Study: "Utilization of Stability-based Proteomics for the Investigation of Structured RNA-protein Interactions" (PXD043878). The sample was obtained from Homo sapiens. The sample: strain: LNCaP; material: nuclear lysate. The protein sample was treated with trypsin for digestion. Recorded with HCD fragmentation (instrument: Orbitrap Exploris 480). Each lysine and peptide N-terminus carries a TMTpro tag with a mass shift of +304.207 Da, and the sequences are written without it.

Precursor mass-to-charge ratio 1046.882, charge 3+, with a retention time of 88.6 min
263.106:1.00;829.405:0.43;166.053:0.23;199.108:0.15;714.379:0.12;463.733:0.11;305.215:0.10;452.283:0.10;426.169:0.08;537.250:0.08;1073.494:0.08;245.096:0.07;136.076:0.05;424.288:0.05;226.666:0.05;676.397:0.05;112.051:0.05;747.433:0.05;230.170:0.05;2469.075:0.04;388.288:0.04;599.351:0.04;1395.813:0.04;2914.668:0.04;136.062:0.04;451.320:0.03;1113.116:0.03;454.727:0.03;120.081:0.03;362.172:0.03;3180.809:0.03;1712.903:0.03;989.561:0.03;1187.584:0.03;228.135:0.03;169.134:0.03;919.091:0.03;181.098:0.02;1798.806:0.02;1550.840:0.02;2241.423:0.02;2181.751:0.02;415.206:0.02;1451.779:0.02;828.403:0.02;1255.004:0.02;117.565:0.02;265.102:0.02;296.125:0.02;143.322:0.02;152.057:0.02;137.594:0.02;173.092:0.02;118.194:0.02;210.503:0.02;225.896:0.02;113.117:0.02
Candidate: FFDDPM[+15.9949]LLELAKQDVVLNYPM[+15.9949]
Confidence in the match: very likely
Formula: C132[13C]14H226N26[15N]4O41S2 | Calculated monoisotopic mass: 3137.6314 Da | Intensity explained: 69% | Bonds covered: 8 of 20 | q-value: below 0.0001 | Source protein: 116 kDa U5 small nuclear ribonucleoprotein component (EFTUD2, Q15029) | Protein's organism: Homo sapiens | Stretches of unproven order: P5-M6, L7-N18
Matched peaks: 263.106 (y(2)) | 829.405 (b(4)) | 166.053 (y(1)) | 199.108 (y(2)-CH4SO) | 714.379 (b(3)) | 305.215 (cleaved tag) | 452.283 (b(1)) | 426.169 (y(3)) | 1073.494 (b(6)) | 245.096 (y(2)-H2O) | 136.076 (imm Y) | 424.288 (a(1)) | 676.397 (internal-KQD) | 747.433 (internal-AKQD) | 599.351 (b(2)) | 120.081 (imm F) | 362.172 (y(3)-CH4SO) | 228.135 (internal-LN)